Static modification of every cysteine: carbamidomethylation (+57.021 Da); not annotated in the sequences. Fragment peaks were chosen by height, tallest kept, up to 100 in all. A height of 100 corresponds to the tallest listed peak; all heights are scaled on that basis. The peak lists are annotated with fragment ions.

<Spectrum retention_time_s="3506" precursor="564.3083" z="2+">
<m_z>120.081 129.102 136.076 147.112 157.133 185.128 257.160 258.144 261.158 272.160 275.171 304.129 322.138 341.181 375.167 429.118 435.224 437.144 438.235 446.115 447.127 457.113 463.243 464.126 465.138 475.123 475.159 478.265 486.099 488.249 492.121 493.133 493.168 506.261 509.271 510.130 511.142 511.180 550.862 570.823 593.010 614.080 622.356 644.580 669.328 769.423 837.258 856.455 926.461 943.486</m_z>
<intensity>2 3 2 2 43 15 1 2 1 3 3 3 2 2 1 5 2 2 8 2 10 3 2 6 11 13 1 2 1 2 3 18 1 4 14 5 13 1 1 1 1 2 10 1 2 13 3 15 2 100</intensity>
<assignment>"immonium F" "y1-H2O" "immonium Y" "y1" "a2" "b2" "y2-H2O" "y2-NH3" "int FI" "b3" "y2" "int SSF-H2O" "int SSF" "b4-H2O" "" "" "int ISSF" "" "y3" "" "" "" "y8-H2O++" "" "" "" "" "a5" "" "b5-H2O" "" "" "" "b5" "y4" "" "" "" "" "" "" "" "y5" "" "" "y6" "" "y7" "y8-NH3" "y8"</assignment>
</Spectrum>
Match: AISSFIAYQK
Estimated probability: 99%
Could also be: n/a
PTMs: none
Explained intensity: 71%
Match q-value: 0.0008
Source protein: CD99 antigen (CD99, P14209)
Taxon: Homo sapiens

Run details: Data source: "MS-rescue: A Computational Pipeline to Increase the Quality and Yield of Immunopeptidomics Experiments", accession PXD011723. organism=Homo sapiens. Sample details: strain: Jurkat; material: cells; health: T-cell acute lymphoblastic leukemia; treatment: lysis with Triton X-100; dose: 0.113% (w/v); detergent concentration: high relative to critical micelle concentration; extract: HLA class I immunoprecipitation (W6/32); fraction: pooled odd fractions. The peptides under study were measured in the absence of a protease digestion step. The experiment used Orbitrap Fusion Lumos as its mass spectrometer.